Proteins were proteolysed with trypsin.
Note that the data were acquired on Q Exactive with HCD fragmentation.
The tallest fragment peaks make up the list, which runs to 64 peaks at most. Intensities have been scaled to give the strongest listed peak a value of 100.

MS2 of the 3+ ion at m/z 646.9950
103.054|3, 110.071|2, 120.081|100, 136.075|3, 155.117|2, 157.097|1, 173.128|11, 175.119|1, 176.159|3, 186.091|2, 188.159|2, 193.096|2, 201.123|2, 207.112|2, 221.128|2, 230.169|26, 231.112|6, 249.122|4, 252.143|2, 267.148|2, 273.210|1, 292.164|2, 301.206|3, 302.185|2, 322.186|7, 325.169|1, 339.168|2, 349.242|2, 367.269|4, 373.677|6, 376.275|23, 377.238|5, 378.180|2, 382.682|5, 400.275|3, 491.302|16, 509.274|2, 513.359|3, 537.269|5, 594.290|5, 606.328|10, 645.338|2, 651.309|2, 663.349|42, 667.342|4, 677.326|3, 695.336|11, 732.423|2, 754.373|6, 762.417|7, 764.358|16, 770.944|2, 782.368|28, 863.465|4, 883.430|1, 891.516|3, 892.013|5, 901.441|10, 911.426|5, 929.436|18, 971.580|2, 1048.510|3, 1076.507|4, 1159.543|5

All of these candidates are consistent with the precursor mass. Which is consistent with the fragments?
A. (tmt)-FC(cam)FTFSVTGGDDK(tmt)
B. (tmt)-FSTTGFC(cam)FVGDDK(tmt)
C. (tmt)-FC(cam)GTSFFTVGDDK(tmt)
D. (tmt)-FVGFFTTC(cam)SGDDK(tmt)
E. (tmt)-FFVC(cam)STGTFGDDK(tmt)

C, sequence (tmt)-FC(cam)GTSFFTVGDDK(tmt).

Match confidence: 0.99
What each peak is:
- imm(F), 120.081
- internal VG, 157.097
- internal TV-CO, 173.128
- internal TV, 201.123
- internal FT-CO, 221.128
- intact tag, 230.169
- internal FT-H2O, 231.112
- internal FT, 249.122
- a1, 349.242
- y1, 376.275
- b1, 377.238
- y2, 491.302
- a2, 509.274
- b2, 537.269
- b3, 594.290
- y3, 606.328
- y4-H2O, 645.338
- y4, 663.349
- a4, 667.342
- b4-H2O, 677.326
- b4, 695.336
- a5, 754.373
- y5, 762.417
- b5-H2O, 764.358
- b5, 782.368
- y6, 863.465
- a6, 901.441
- b6-H2O, 911.426
- b6, 929.436
- a7, 1048.510
- b7, 1076.507
- b8-H2O, 1159.543